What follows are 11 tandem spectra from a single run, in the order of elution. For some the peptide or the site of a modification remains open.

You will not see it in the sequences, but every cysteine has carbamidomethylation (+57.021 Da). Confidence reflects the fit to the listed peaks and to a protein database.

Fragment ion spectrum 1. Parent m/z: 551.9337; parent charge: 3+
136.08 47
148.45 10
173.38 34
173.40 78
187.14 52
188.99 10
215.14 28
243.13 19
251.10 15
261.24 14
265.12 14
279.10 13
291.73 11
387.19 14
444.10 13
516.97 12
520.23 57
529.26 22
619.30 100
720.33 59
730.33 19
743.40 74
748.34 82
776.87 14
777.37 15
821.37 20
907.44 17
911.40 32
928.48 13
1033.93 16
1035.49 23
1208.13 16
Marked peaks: 520.23 = y4, 619.30 = y5, 748.34 = y6, 911.40 = y7, 720.33 = y12++, 776.87 = y13++, 215.14 = b2, 743.40 = b7, 1035.49 = b9, 387.19 = y3-H2O, 730.33 = y6-H2O, 187.14 = a2, 251.10 = internal-DY-CO, 279.10 = internal-DY, 136.08 = imm(Y), 777.37 = y13++ isotope
Candidate peptides: {"TLKEGVDYEVDEEK": "high"}
Monoisotopic mass: 1652.7781 Da
Protein's organism: Ferrimicrobium acidiphilum
Neutral mass: 1652.779 Da
Order not fixed by the main ion series: K3-D7, D11-K14

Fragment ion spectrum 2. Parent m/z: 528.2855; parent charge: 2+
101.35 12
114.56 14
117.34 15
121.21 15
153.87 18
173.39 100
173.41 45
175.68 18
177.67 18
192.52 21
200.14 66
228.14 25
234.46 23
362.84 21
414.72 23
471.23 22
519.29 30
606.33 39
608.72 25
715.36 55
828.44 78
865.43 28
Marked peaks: 715.36 = y6, 828.44 = y7, 414.72 = y7++, 228.14 = b2, 200.14 = a2
Candidate peptides: {"NLLTSHGWK": "high"}
Monoisotopic mass: 1054.5560 Da
Protein's organism: Ferrimicrobium acidiphilum
Neutral mass: 1054.556 Da
Order not fixed by the main ion series: N1-L2, T4-K9

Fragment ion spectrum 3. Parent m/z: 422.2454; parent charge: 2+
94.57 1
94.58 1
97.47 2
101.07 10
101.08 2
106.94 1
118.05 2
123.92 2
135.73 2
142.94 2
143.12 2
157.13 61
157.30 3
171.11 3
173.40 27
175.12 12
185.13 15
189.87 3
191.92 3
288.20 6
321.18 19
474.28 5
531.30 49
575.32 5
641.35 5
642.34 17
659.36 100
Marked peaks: 175.12 = y1, 659.36 = y5, 185.13 = b2, 642.34 = y5-NH3, 157.13 = a2
Candidate peptides: {"IAAYLHR": "very low"}
Neutral mass: 842.476 Da

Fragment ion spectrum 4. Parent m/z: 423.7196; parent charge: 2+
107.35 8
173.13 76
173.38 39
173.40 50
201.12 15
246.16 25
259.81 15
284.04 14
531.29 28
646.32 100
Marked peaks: 246.16 = y2, 531.29 = y5, 646.32 = y6, 201.12 = b2, 173.13 = a2
Candidate peptides: {"TVDVADAR": "high"}
Monoisotopic mass: 845.4243 Da
Protein's organism: Ferrimicrobium acidiphilum
Neutral mass: 845.425 Da
Order not fixed by the main ion series: T1-V2, V4-D6, A7-R8

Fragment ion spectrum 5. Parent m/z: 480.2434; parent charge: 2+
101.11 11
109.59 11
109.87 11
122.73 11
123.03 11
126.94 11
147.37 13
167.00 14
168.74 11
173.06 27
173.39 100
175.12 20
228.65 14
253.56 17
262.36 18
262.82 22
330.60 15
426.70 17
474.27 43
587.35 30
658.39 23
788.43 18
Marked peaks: 175.12 = y1, 474.27 = y4, 587.35 = y5, 658.39 = y6, 173.06 = b2
Candidate peptides: {"GDEALEAVR": "very high"}
Monoisotopic mass: 958.4720 Da
Protein's organism: Ferrimicrobium acidiphilum
Neutral mass: 958.472 Da
Order not fixed by the main ion series: G1-D2, E6-V8

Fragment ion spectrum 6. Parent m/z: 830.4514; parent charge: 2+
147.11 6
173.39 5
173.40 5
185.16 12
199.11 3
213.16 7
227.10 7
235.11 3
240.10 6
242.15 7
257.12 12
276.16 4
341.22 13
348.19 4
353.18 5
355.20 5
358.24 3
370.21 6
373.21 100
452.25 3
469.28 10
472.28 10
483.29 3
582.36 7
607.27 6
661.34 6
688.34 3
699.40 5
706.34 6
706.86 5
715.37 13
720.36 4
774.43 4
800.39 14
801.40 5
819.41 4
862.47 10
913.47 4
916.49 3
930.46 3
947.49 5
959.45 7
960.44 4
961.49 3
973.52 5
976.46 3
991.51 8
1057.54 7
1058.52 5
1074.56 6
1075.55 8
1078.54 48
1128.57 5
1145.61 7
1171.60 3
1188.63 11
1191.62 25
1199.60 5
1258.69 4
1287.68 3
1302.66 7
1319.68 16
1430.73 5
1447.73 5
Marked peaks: 147.11 = y1, 276.16 = y2, 373.21 = y3, 472.28 = y4, 699.40 = y6, 862.47 = y7, 991.51 = y8, 1078.54 = y9, 1191.62 = y10, 1319.68 = y11, 1447.73 = y12, 213.16 = b2, 341.22 = b3, 469.28 = b4, 582.36 = b5, 961.49 = b8, 1075.55 = b9, 1188.63 = b10, 1287.68 = b11, 355.20 = y3-H2O, 1302.66 = y11-NH3, 1430.73 = y12-NH3, 715.37 = y12-H2O++, 452.25 = b4-NH3, 1057.54 = b9-H2O, 1058.52 = b9-NH3, 1171.60 = b10-NH3, 185.16 = a2, 199.11 = internal-PE-CO, 227.10 = internal-PE, 242.15 = internal-LQ, 257.12 = internal-QQ, 370.21 = internal-LQQ, 483.29 = internal-LQQL
Candidate peptides: {"VLQQLSEYNLVPEK": "very high"}
Monoisotopic mass: 1658.8879 Da
Protein's organism: Ferrimicrobium acidiphilum
Neutral mass: 1658.888 Da
Order not fixed by the main ion series: V1-L2

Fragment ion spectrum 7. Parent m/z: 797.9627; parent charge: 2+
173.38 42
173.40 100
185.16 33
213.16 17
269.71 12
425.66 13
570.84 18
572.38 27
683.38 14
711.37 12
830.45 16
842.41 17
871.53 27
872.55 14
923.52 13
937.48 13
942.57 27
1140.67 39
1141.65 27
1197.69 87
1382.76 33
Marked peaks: 572.38 = y5, 871.53 = y8, 942.57 = y9, 1140.67 = y11, 570.84 = y11++, 1197.69 = y12, 1382.76 = y14, 213.16 = b2, 683.38 = y14-NH3++, 185.16 = a2
Candidate peptides: {"LVGQGPTAEAVALLQK": "high"}
Monoisotopic mass: 1593.9090 Da
Protein's organism: Ferrimicrobium acidiphilum
Neutral mass: 1593.911 Da
Order not fixed by the main ion series: L1-V2, G3-Q4, P6-T7, E9-V11, A12-K16

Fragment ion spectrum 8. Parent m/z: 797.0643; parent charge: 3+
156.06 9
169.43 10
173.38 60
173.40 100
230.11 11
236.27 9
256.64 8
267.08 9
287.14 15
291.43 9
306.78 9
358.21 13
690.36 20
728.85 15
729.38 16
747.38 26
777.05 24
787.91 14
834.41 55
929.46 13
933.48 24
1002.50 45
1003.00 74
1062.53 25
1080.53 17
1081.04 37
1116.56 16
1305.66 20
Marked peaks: 690.36 = y6, 933.48 = y9, 1062.53 = y10, 1305.66 = y13, 1002.50 = y19++, 1080.53 = y21++, 230.11 = b3, 287.14 = b4, 747.38 = b8, 834.41 = b9, 728.85 = b15++, 729.38 = y7-H2O, 1003.00 = y19++ isotope, 1081.04 = y21++ isotope
Candidate peptides: {"TGAGVFDVSHLGSVEVSGPEAFAR": "high"}
Monoisotopic mass: 2388.1710 Da
Protein's organism: Ferrimicrobium acidiphilum
Neutral mass: 2388.171 Da
Order not fixed by the main ion series: T1-A3, F6-V8, H10-L11, G12-V14, V16-G18, P19-R24

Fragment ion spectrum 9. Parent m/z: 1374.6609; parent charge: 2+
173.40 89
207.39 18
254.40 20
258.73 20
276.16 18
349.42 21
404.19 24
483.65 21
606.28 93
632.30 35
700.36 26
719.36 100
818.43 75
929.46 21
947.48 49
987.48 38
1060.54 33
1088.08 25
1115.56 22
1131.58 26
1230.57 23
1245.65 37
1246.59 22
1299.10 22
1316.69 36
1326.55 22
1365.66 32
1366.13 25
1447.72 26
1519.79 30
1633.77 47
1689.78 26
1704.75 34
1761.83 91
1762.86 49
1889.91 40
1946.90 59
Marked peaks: 276.16 = y2, 606.28 = y5, 719.36 = y6, 818.43 = y7, 947.48 = y8, 1060.54 = y9, 1131.58 = y10, 1245.65 = y11, 1316.69 = y12, 1447.72 = y13, 1633.77 = y15, 1761.83 = y17, 1889.91 = y19, 1946.90 = y20, 1246.59 = y25++, 404.19 = b4, 632.30 = b6, 987.48 = b11, 1115.56 = b13, 1230.57 = b14, 929.46 = y8-H2O, 1365.66 = prec-H2O++, 1366.13 = prec-NH3++
Candidate peptides: {"AANFLDLGGGAGADAMANALEVINTDEK": "very high"}
Monoisotopic mass: 2747.3072 Da
Protein's organism: Ferrimicrobium acidiphilum
Neutral mass: 2747.307 Da
Order not fixed by the main ion series: A1-N3, L5-D6, L7-G8, G10-A11, G12-A13, N24-D26, E27-K28

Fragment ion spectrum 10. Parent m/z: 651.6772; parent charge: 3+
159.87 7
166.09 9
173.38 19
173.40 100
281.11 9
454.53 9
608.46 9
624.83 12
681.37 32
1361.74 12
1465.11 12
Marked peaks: 166.09 = y1, 281.11 = y2, 624.83 = b11++, 1361.74 = b12, 681.37 = b12++
Candidate peptides: {"DDHIIAKPQMVLPLTDF": "high"}
Monoisotopic mass: 1952.0077 Da
Protein's organism: Ferrimicrobium acidiphilum
Neutral mass: 1952.010 Da
Order not fixed by the main ion series: D1-V11, P13-T15

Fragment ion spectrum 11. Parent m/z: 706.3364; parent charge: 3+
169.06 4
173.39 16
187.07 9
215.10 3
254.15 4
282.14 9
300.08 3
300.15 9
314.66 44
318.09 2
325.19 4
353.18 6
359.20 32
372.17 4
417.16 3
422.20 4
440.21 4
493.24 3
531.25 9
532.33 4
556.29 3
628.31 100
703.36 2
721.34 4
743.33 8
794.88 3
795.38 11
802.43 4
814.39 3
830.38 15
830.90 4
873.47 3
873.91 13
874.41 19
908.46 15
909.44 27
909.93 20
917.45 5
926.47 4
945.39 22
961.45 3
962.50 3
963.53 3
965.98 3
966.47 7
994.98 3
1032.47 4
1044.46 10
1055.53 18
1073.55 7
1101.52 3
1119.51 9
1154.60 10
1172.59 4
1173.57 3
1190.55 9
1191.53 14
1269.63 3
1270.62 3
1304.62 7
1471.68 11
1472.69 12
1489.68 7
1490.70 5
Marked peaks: 359.20 = y3, 531.25 = y5, 628.31 = y6, 314.66 = y6++, 743.33 = y7, 372.17 = y7++, 945.39 = y9, 1044.46 = y10, 1191.53 = y11, 1304.62 = y12, 721.34 = y13++, 794.88 = y14++, 873.91 = y16++, 909.44 = y17++, 965.98 = y18++, 187.07 = b2, 300.15 = b3, 926.47 = b9, 1073.55 = b10, 1489.68 = b14, 169.06 = b2-H2O, 282.14 = b3-H2O, 353.18 = b4-H2O, 440.21 = b5-H2O, 795.38 = b8-H2O, 908.46 = b9-H2O, 1055.53 = b10-H2O, 1154.60 = b11-H2O, 1269.63 = b12-H2O, 1471.68 = b14-H2O, 215.10 = internal-VD, 300.08 = internal-DSD-H2O, 318.09 = internal-DSD, 417.16 = internal-VDSD, 874.41 = y16++ isotope, 966.47 = y18++ isotope, 1472.69 = b14-H2O isotope
Candidate peptides: {"EGLASAFHLFVDSDPGDPSR": "very high"}
Monoisotopic mass: 2115.9861 Da
Protein's organism: Ferrimicrobium acidiphilum
Neutral mass: 2115.987 Da
Order not fixed by the main ion series: E1-G2, S5-A6, D12-S13, G16-D17, P18-R20

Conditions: The sample is from Ferrimicrobium acidiphilum DSM 19497. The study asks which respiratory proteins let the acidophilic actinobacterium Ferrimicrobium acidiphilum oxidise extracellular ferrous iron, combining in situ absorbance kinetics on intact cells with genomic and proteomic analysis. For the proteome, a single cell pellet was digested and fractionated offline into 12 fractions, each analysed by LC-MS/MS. Sample details: run type: fraction series; strain: DSM 19497; material: cells; fraction: basic reverse phase fraction 12. Enzyme: trypsin. Which instrument and fragmentation? Orbitrap Fusion and HCD.